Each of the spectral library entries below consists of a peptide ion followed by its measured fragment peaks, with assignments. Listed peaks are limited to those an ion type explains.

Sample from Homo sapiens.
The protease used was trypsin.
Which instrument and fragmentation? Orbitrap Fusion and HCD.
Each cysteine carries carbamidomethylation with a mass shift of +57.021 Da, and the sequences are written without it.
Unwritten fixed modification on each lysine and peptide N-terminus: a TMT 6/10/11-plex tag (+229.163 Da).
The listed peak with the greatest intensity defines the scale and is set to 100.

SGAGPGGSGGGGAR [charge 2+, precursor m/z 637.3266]
158.09   18 y1-NH3+; 175.12   51 y1+; 229.13   11 y2-NH3+; 230.17   80 intact tag; 286.15   15 y3-NH3+; 289.21   16 a1+; 317.20   48 b1+; 343.17   9 y4-NH3+; 374.22   29 b2+; 400.20   7 y5-NH3+
417.22   9 y5+; 417.27   36 a3+; 445.26   69 b3+; 474.24   7 y6+; 502.28   63 b4+; 618.30   13 y8+; 628.32   100 prec-H2O++; 656.36   13 b6+; 675.32   8 y9+; 713.38   26 b7+
755.34   9 y10-NH3+; 772.37   52 y10+; 800.41   24 b8+; 812.37   15 y11-NH3+; 829.39   79 y11+; 857.43   16 b9+; 900.43   28 y12+; 914.45   24 b10+; 957.45   72 y13+; 971.48   28 b11+
1000.50   8 a12+; 1028.50   44 b12+; 1071.54   19 a13+; 1099.53   47 b13+
Estimated confidence: very high

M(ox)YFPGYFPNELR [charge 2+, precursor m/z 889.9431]
120.08   1 imm. F; 136.08   2 imm. Y; 175.12   6 y1+; 230.17   9 intact tag; 288.20   8 y2+; 341.15   3 internal PNE; 377.21   4 b1+; 454.23   1 internal PNEL; 476.27   8 b2-CH4SO+; 540.27   3 b2+
611.32   4 y5-NH3+; 623.34   11 b3-CH4SO+; 628.34   4 y5+; 659.34   2 a3+; 687.33   4 b3+; 758.38   1 y6-NH3+; 775.41   2 y6+; 777.42   3 b5-CH4SO+; 841.41   1 b5+; 857.94   100 prec-CH4SO++
938.48   1 y7+; 940.48   6 b6-CH4SO+; 995.49   2 y8+; 1004.47   2 b6+; 1075.52   2 y9-NH3+; 1087.54   7 b7-CH4SO+; 1092.55   25 y9+; 1151.54   2 b7+; 1222.59   1 y10-NH3+; 1239.62   6 y10+
1402.68   8 y11+; 1427.68   3 b10-CH4SO+
Estimated confidence: very high